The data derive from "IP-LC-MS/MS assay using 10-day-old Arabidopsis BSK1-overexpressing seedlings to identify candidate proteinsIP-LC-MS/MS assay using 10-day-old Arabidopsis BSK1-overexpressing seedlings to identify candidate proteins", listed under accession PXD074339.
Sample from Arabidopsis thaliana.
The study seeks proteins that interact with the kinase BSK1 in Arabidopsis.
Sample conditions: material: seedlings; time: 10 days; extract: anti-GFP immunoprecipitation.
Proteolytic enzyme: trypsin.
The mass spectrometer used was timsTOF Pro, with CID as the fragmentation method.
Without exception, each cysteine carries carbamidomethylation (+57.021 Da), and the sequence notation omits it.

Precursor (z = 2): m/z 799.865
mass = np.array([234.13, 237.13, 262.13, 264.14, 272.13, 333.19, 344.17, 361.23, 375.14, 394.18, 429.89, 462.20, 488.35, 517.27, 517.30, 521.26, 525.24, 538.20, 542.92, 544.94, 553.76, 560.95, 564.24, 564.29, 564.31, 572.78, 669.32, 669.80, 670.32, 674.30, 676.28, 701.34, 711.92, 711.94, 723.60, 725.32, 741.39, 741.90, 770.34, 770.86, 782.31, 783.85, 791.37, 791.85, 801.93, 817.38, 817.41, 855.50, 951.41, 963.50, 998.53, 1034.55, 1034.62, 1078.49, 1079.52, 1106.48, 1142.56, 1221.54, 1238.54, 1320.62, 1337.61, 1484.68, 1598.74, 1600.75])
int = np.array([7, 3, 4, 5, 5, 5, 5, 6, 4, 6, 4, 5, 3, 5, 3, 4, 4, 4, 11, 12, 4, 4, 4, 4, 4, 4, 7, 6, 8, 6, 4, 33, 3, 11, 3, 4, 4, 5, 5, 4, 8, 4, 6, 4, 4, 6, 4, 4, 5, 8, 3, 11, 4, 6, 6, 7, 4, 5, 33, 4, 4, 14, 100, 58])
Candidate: NFVCDYVHAVCSK
Est. probability: 99%
Mods: only the fixed ones
Calculated monoisotopic mass: 1597.7017 Da
Precursor neutral mass: 1597.715 Da
Residues the ladder does not order: Y6-V7, C11-K13
Interpreted peaks:
m/z 701.34: y6
m/z 1238.54: y10
m/z 1484.68: y12
m/z 963.50: y8
m/z 669.32: y11++
m/z 234.13: a2
m/z 1106.48: b9
m/z 394.18: y3
m/z 1078.49: y9
m/z 674.30: b11-H2O++
m/z 344.17: b3-NH3
m/z 333.19: a3
m/z 553.76: b9++
m/z 564.29: y5
m/z 1337.61: y11
m/z 538.20: internal-VCDY